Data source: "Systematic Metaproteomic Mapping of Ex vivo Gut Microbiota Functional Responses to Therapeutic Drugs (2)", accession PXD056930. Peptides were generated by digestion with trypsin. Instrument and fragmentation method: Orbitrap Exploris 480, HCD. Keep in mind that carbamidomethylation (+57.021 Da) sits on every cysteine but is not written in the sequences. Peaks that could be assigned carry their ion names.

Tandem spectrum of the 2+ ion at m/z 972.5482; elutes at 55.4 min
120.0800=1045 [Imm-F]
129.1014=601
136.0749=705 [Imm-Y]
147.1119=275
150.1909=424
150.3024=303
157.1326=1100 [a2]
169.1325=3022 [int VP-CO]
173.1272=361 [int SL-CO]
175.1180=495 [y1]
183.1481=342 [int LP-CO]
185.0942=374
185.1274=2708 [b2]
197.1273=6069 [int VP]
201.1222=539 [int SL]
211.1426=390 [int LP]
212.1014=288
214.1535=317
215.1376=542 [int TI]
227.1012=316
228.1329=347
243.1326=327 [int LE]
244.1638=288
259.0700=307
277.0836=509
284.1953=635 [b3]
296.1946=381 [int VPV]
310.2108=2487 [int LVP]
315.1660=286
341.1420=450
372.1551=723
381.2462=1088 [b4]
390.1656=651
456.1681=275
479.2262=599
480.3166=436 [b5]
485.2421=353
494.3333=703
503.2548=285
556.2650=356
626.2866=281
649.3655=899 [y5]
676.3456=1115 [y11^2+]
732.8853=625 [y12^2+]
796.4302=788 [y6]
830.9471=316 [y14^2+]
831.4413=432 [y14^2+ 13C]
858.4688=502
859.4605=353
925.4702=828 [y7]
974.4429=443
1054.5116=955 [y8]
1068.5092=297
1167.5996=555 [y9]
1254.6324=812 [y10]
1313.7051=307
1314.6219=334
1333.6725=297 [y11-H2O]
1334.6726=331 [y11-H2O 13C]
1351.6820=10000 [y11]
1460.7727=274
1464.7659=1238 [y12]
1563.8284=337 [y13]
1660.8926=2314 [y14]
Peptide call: ALVPVLPSLEEFPYTIR
Match probability: 0.50
Lower-ranked matches: ALVPVLPSIEEFPYTIR - 0.50
Precursor neutral mass: 1943.082 Da